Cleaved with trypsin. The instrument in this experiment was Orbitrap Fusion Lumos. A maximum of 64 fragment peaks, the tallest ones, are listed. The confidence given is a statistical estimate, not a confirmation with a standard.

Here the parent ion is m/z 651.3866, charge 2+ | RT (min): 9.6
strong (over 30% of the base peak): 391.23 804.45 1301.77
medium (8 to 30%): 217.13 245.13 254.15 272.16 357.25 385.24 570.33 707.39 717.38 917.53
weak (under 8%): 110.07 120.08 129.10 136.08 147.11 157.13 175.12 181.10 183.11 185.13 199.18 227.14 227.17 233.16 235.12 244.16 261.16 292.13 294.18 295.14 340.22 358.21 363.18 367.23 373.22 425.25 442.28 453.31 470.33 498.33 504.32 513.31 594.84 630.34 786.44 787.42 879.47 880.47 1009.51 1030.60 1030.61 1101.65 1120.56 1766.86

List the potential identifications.
LSALLPHGAPGLR
Confidence: 0.99

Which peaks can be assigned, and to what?
imm(H) (110.07) | int. AL-CO (157.13) | y1 (175.12) | b2-H2O (183.11) | int. AL (185.13) | int. LL-CO (199.18) | int. LL (227.17) | int. PH (235.12) | a3 (244.16) | b3-H2O (254.15) | b3 (272.16) | a4 (357.25) | int. PHGA (363.18) | b4-H2O (367.23) | b4 (385.24) | y4-NH3 (425.25) | y4 (442.28) | a5 (470.33) | b5 (498.33) | y5 (513.31) | y6 (570.33) | y12(2+) (594.84) | y7 (707.39) | y8-NH3 (787.42) | y8 (804.45) | y9 (917.53) | y10 (1030.61) | y11 (1101.65) | precursor (1301.77)

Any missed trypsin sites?
Zero.

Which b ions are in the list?
b3, b4 and b5.

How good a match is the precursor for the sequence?
Theoretical m/z = 651.3881, thus error = -2.2 ppm.

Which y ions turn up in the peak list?
y1, y4, y5, y6, y7, y8, y9, y10, y11 and y12.